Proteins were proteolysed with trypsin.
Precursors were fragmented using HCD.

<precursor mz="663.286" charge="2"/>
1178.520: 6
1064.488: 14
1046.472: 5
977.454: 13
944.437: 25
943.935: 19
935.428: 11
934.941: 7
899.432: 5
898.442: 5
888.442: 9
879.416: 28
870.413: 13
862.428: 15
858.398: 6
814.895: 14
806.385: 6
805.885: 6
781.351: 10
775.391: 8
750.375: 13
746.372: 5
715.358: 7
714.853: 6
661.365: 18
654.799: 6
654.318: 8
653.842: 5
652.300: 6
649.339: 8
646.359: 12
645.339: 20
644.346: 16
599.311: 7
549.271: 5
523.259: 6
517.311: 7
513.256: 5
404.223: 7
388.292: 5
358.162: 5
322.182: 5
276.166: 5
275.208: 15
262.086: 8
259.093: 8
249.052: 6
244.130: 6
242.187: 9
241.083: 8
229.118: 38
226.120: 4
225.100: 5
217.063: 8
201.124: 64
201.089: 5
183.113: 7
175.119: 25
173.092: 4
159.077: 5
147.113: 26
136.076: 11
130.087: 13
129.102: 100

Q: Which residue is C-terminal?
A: Arginine [R].

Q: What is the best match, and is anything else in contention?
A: M(ox)NSDSEELTQR
Confidence: almost certain

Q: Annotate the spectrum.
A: 175.119 y1; 404.223 y3; 517.311 y4; 646.359 y5; 775.391 y6; 862.428 y7; 977.454 y8; 1064.488 y9; 1178.520 y10; 262.086 b2; 1046.472 y9-H2O

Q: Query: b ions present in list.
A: b2.

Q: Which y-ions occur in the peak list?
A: y1, y3, y4, y5, y6, y7, y8, y9 and y10.